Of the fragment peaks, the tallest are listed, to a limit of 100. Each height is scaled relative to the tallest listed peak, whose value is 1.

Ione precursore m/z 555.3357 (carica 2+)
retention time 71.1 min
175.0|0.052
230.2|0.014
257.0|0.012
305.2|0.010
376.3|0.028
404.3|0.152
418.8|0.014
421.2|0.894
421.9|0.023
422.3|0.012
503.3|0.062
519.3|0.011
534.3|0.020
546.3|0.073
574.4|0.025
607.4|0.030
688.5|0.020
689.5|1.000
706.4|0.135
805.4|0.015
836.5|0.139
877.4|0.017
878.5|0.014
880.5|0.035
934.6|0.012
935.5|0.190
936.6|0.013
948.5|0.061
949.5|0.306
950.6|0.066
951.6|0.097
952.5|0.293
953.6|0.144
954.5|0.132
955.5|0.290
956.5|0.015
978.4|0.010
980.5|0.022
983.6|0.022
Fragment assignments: 175.0 y1 +R | 421.2 y3 +FV | 607.4 y5 +AD | 706.4 y6 +V | 404.3 b1 +[+304.2071]-V | 503.3 b2 +V | 574.4 b3 +A | 689.5 b4 +D | 836.5 b5 +F | 935.5 b6 +V | 376.3 a1 | 936.6 b6 13C
Interpretation: [+304.2071]-VVADFVR, 0.99
Molecular formula: C45[13C]7H85N11[15N]2O13; Theoretical neutral mass: 1108.6565 Da; Mass error: +0.3 ppm; Share of listed intensity explained: 61%; Precursor neutral mass: 1108.657 Da

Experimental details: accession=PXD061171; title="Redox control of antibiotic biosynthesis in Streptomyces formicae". Source species: Streptomyces formicae. Experimental condition: material: whole-cell biomass; medium: SFM agar; time: 5 days growth. The protease here was trypsin. Spectra were recorded on Orbitrap Eclipse using CID fragmentation. Fragment m/z values are accurate only to about 0.5.